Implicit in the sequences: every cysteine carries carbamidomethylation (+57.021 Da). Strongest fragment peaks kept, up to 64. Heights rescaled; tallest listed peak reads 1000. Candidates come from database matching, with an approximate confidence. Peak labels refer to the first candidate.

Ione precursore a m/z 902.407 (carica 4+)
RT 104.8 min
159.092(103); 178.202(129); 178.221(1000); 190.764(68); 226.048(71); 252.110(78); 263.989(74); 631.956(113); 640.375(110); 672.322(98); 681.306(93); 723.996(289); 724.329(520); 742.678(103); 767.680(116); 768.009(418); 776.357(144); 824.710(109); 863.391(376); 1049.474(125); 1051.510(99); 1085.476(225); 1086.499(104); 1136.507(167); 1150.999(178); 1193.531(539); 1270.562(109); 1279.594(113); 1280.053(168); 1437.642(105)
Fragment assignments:
  776.36 y6
  863.39 y7 +S
  1049.47 y8 +W
  1136.51 y9 +S
  1193.53 y10 +G
  1437.64 y12 +ML
  252.11 b2 +HN
  631.96 b16(3+)
  1085.48 b18(2+) +FE
  724.00 b18(3+)
  1151.00 b19(2+) +M
  767.68 b19(3+)
  1279.59 b22(2+) +LGS
  1270.56 b22-H2O(2+)
  159.09 imm. W
  724.33 b18(3+)+i
Sequences that fit: {"HNDLDDVGKDVYHHTFFEMLGSWSFGDYFK": "90%"}
Formula: C167H224N40O49S; Calculated mass: 3605.5987 Da; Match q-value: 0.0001; Organism: Homo sapiens

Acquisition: In terms of species, the sample is from Homo sapiens. The sample: strain: HEK293T; material: cells; genotype: mysterin RING finger and RZ finger mutant (H4014N/H4509A) overexpression; extract: K-ε-GG ubiquitin remnant peptide enrichment. Proteolysis: trypsin. Note that the data were acquired on Orbitrap Fusion Lumos with HCD fragmentation.